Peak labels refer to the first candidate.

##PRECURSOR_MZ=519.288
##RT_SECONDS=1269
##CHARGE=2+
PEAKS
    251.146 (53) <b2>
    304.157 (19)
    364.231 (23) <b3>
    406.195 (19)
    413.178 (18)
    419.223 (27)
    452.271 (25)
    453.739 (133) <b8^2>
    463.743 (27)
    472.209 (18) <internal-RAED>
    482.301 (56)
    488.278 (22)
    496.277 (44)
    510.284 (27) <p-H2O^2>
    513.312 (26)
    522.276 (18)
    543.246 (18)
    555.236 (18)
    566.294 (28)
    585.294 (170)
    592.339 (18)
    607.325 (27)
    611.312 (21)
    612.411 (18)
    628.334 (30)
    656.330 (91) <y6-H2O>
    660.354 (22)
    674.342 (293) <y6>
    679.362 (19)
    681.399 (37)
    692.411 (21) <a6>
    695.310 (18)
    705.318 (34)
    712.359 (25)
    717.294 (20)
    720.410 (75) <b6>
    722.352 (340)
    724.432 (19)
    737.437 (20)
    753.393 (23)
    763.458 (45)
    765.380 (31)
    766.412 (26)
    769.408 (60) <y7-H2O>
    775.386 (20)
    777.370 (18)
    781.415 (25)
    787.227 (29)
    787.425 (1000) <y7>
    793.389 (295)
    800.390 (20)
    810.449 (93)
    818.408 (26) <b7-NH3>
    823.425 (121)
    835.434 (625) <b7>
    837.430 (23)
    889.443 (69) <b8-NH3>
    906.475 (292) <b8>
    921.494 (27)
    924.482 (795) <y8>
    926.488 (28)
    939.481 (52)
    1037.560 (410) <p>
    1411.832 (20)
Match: IHLRAEDAL [99%]
Modifications: none
Explained intensity: 66%
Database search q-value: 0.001
Protein match: Gamma-aminobutyric acid receptor-associated protein (GABARAP, O95166)
Location: 68-76
Observed mass: 1036.561 Da
Order taken from the database: R4-E6

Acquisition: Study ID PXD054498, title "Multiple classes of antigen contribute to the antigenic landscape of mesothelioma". Sample species: Homo sapiens. The sample: material: pleural effusion cells; clinical group: epithelioid malignant pleural mesothelioma; extract: HLA class I peptides (W6/32 immunoprecipitation). No protease step here; the peptides were measured undigested. Measured on Bruker Daltonics timsTOF series.